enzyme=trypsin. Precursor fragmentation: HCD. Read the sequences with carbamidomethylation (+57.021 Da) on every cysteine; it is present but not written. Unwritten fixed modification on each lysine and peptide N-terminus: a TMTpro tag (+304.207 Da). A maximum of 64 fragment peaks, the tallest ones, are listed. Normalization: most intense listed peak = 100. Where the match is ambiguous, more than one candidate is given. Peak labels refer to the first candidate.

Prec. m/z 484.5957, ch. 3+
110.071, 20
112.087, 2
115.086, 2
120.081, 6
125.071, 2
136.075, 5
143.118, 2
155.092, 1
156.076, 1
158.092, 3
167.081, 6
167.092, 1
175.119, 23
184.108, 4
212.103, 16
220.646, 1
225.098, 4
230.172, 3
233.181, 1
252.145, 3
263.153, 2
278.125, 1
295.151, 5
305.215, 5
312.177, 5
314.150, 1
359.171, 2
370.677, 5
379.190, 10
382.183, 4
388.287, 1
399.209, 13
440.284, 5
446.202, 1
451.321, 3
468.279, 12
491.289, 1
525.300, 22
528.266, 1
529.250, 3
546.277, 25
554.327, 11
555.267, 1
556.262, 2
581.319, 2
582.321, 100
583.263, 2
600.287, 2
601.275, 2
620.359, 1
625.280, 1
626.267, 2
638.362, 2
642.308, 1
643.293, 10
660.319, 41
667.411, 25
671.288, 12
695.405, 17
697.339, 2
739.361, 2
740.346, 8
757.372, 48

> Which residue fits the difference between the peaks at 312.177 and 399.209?
With a residue mass of 87.032, serine (S) matches the gap of 87.032.

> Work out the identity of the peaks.
110.071,H immonium
112.087,R-17 immonium
120.081,F immonium
136.075,Y immonium
158.092,y(1)-17
175.119,y(1)
184.108,PN-28 internal
212.103,PN internal
225.098,SH internal
295.151,y(2)-17
305.215,cleaved tag
312.177,y(2)
359.171,PNF internal
370.677,y(6)-17^2+
379.190,y(6)^2+
382.183,y(3)-17
399.209,y(3)
440.284,a(1)
446.202,PNFS internal
468.279,b(1)
525.300,b(2)
528.266,y(4)-18
529.250,y(4)-17
546.277,y(4)
554.327,a(3)
582.321,b(3)
583.263,PNFSH internal
642.308,y(5)-18
643.293,y(5)-17
660.319,y(5)
667.411,a(4)
695.405,b(4)
739.361,y(6)-18
740.346,y(6)-17
757.372,y(6)

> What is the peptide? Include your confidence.
- YGGIPNFSHR, probability 0.99